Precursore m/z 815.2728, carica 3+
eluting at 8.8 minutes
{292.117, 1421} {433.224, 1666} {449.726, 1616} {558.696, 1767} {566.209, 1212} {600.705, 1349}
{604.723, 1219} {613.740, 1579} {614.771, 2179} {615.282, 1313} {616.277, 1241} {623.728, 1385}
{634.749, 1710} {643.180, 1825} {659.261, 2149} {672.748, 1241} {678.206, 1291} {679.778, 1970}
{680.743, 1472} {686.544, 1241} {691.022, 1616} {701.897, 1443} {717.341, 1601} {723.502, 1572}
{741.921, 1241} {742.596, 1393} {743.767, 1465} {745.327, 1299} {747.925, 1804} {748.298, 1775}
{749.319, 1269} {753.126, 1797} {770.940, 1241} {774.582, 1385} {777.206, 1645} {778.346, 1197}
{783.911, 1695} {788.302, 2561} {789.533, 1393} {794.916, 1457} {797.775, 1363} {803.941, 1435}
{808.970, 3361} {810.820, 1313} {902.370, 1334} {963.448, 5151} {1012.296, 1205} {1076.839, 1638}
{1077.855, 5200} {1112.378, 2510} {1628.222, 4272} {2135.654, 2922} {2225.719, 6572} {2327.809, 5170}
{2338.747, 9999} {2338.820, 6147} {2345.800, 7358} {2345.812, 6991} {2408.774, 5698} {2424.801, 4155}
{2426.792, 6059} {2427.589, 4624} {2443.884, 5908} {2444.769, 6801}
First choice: REEDEENDNDNES[Phospho]DHDEADS [fairly confident, 90%]
Modified residues: phosphorylation on S13
Elemental formula: C87H127N28O53P
Protein match: Chromatin accessibility complex protein 1 (CHRAC1, Q9NRG0)
Residues the ladder does not order: R1-E5, N7-N9, E12-E17
Fragment matches:
292.117: y3
566.209: b9^2
623.728: b10^2
659.261: b5
680.743: b11^2
788.302: b6
1076.839: b17^2
1112.378: b18^2
2135.654: b17-NH3
2338.747: b19

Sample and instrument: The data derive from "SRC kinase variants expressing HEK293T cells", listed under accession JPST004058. The sample analysed here came from Homo sapiens. Conditions of this sample: strain: HEK293T; material: cell lysate; extract: TiO2 phosphopeptide enrichment. Proteins were proteolysed with trypsin.